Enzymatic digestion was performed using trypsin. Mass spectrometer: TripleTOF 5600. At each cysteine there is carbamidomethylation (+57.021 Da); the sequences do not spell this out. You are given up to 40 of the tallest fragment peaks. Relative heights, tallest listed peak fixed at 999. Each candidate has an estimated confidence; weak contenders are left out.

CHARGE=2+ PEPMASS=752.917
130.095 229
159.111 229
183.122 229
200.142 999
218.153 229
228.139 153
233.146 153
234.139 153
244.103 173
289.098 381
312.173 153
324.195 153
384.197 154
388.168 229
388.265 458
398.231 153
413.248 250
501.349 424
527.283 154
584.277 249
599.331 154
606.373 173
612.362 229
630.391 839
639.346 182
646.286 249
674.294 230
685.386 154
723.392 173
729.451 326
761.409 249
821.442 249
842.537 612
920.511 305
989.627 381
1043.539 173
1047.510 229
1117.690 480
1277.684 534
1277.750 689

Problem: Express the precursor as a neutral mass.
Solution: 1503.819 Da; that is (m/z − 1.00728) times 2.

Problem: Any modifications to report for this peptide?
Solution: No, nothing to report.

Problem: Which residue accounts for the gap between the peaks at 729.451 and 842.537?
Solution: The gap amounts to 113.086; the matching residue is leucine or isoleucine (L/I) at residue mass 113.084.

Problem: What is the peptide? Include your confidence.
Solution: {"NICQFLVEIGLAK": "99%"}

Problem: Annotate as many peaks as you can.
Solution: y2 218.15 | y5 501.35 | y6 630.39 | y7 729.45 | y8 842.54 | y11 1277.68 | y11++ 639.35 | b3 388.17 | y6-H2O 612.36 | a2 200.14